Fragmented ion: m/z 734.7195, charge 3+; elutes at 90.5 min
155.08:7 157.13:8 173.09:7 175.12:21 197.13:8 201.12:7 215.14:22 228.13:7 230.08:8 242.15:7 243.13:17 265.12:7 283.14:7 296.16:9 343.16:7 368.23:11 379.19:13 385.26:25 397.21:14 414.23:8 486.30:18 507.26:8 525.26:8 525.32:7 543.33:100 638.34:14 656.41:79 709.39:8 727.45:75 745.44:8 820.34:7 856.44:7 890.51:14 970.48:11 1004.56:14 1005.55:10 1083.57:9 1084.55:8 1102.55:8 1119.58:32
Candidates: {"ELATQIAENIDNYAIGTPIR": 0.99}
Modifications: none; Cleavages seen: 12 of 19; From protein: DEAD/DEAH box helicase domain protein (Pden_1743, A1B2U6); Protein positions: 151-170; Organism: Paracoccus denitrificans; Precursor neutral mass: 2201.137 Da
Fragment matches:
175.12,y1
385.26,y3
486.30,y4
543.33,y5
656.41,y6
727.45,y7
890.51,y8
1004.56,y9
1119.58,y10
243.13,b2
856.44,b8
970.48,b9
1083.57,b10
368.23,y3-NH3
525.32,y5-H2O
1102.55,y10-NH3
296.16,b3-H2O
397.21,b4-H2O
525.26,b5-H2O
638.34,b6-H2O
709.39,b7-H2O
215.14,a2
155.08,internal AT-H2O
173.09,internal AT
228.13,internal NI
230.08,internal DN
242.15,internal QI
343.16,internal NID
414.23,internal LATQ

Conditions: Taxonomy: Paracoccus denitrificans SD1. Cell pellets lysed in detergent with heat and sonication, reduced (TCEP), alkylated (iodoacetamide), SP3 cleanup and tryptic digest, C18 desalting; nanoLC C18 reversed-phase, Orbitrap, data-independent acquisition. Experimental condition: material: cells. Enzyme used for proteolysis: trypsin. Instrument: Orbitrap Exploris 480 (fragmentation by HCD).